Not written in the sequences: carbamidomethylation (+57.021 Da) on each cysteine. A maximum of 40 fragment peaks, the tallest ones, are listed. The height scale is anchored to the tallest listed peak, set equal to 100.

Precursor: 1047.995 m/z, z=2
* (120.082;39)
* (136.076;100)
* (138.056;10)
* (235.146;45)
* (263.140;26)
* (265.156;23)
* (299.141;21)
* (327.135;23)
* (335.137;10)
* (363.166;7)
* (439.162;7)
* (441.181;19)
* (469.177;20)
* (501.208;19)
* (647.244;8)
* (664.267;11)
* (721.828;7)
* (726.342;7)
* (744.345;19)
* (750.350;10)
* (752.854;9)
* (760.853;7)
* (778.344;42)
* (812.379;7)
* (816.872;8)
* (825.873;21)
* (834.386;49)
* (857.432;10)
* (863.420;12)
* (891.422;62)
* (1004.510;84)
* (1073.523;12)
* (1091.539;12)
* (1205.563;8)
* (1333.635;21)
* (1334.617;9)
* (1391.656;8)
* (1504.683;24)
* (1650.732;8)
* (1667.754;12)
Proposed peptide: FSQMFHLISNQGNYYVF (very high, 99%)
Monoisotopic mass: 2093.9669 Da
Backbone bonds with an ion: 10 of 16
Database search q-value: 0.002
From protein: Nuclear transport factor 2A (NTF2A, Q9FZK4)
Organism: Arabidopsis thaliana
Measured neutral mass: 2093.975 Da
Specificity: one end was not made by the enzyme
Assigned peaks:
* (120.082;39) (immonium F)
* (136.076;100) (immonium Y)
* (138.056;10) (n/a)
* (235.146;45) (YV-28 internal)
* (263.140;26) (YV internal)
* (265.156;23) (y2)
* (299.141;21) (YY-28 internal)
* (327.135;23) (YY internal)
* (335.137;10) (GNY internal)
* (363.166;7) (b3)
* (439.162;7) (n/a)
* (441.181;19) (n/a)
* (469.177;20) (n/a)
* (501.208;19) (n/a)
* (647.244;8) (n/a)
* (664.267;11) (n/a)
* (721.828;7) (n/a)
* (726.342;7) (n/a)
* (744.345;19) (b13-17^2+)
* (750.350;10) (n/a)
* (752.854;9) (b13^2+)
* (760.853;7) (n/a)
* (778.344;42) (b6)
* (812.379;7) (n/a)
* (816.872;8) (n/a)
* (825.873;21) (b14-17^2+)
* (834.386;49) (b14^2+)
* (857.432;10) (n/a)
* (863.420;12) (a7)
* (891.422;62) (b7)
* (1004.510;84) (b8)
* (1073.523;12) (b9-18)
* (1091.539;12) (b9)
* (1205.563;8) (b10)
* (1333.635;21) (b11)
* (1334.617;9) (n/a)
* (1391.656;8) (n/a)
* (1504.683;24) (b13)
* (1650.732;8) (b14-17)
* (1667.754;12) (b14)

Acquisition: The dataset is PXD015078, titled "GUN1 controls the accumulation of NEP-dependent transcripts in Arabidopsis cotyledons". Origin (species): Arabidopsis thaliana. Experimental condition: strain: Col-0; genotype: wild type; material: seedlings (cotyledons); treatment: lincomycin; time: 6 days after sowing; extract: soluble protein fraction. The peptides result from digestion with trypsin. The peptides were measured on Q Exactive.